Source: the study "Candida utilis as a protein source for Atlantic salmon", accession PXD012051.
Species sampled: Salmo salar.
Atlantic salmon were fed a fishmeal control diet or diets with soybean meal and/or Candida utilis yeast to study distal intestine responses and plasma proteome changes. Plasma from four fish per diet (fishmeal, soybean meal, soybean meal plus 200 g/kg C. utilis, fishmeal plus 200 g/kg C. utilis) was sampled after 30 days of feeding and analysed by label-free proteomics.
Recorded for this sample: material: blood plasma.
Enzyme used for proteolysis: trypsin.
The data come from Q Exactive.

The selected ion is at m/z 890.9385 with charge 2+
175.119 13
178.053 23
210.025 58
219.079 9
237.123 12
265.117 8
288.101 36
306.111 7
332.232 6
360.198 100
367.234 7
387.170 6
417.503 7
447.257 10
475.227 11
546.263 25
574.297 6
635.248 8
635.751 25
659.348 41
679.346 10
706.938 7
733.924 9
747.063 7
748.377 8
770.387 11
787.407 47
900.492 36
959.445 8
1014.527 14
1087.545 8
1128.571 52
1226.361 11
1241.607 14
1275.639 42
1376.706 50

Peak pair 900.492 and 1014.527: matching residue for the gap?
The observed gap, 114.035, agrees with the residue mass of asparagine (N), 114.043.

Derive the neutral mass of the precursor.
1779.862 Da, calculated as (m/z − 1.00728) × 2.

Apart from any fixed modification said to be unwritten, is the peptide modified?
Nope.

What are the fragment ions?
y3 = 360.198; y10 = 1128.571; y12 = 1376.706; y7 = 787.407; y11 = 1275.639; y6 = 659.348; b3-H2O = 288.101; y8 = 900.492; y5 = 546.263; y9 = 1014.527; y1 = 175.119; y7-NH3 = 770.387; y4 = 475.227; b2 = 219.079; b3 = 306.111; b4-H2O = 387.170

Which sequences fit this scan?
MSSVTFNNIQLADGQR (almost certain)